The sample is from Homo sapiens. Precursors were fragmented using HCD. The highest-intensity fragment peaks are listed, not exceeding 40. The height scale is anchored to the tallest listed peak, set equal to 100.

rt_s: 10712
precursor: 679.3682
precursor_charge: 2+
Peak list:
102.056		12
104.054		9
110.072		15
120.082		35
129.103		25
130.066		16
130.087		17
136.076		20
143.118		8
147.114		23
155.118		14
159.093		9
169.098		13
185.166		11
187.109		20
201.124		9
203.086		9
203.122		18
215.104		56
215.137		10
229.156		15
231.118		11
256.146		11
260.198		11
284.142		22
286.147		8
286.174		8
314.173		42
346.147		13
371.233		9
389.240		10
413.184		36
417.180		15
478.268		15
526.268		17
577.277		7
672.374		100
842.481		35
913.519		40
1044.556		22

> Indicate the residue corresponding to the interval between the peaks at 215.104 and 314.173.
The peaks are 99.069 apart, matching valine (V) with residue mass 99.068.

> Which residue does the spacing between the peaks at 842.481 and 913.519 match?
They sit 71.038 apart, and that matches alanine (A) (residue mass 71.037).

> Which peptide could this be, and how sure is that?
VDVMAGIPWELK, 99%

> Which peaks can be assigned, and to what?
mz,ion
147.11,y1+
260.20,y2+
389.24,y3+
672.37,y5+
842.48,y7+
913.52,y8+
1044.56,y9+
215.10,b2+
314.17,b3+
129.10,y1-H2O+
130.09,y1-NH3+
371.23,y3-H2O+
187.11,a2+
286.17,a3+
203.09,int(MA)
203.12,int(VM-CO)
231.12,int(VM)
256.15,int(PW-CO)
284.14,int(PW)
346.15,int(DVM)
413.18,int(PWE)
417.18,int(DVMA)
526.27,int(IPWE)
102.06,imm(E)
104.05,imm(M)
159.09,imm(W)

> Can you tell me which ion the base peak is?
m/z 672.374 is due to y5+, that is, the last 5 residues (PWELK), charge 1+.

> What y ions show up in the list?
y1, y2, y3, y5, y7, y8 and y9.

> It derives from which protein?
Aconitate hydratase, mitochondrial (ACO2, Q99798), residues 214 to 225.